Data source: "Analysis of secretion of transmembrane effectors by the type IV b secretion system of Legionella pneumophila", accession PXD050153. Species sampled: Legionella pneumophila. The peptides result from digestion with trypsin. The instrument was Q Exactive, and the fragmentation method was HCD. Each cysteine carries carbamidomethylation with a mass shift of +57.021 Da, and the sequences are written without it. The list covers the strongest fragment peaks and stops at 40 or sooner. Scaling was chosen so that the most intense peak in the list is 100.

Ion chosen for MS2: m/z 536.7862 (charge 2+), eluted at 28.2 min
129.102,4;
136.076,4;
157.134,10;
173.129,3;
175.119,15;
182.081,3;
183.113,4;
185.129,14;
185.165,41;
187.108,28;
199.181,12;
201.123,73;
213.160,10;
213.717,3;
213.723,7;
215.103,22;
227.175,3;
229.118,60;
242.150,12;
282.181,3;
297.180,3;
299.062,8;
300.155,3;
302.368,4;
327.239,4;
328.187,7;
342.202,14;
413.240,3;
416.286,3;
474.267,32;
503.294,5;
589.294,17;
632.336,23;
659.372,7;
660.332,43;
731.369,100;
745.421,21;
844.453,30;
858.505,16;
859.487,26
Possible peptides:
1. DLIAADGLER (99%)
Calculated monoisotopic mass: 1071.5560 Da; Precursor mass error: +1.7 ppm; Neutral mass: 1071.558 Da
Assignments: 731.369 -> y7, 201.123 -> a2, 229.118 -> b2, 660.332 -> y6, 474.267 -> y4, 844.453 -> y8, 589.294 -> y5, 175.119 -> y1, 342.202 -> b3, 185.129 -> IA internal, 199.181 -> LI-CO internal, 157.134 -> IA-CO internal, 227.175 -> LI internal, 413.240 -> b4, 300.155 -> GLE internal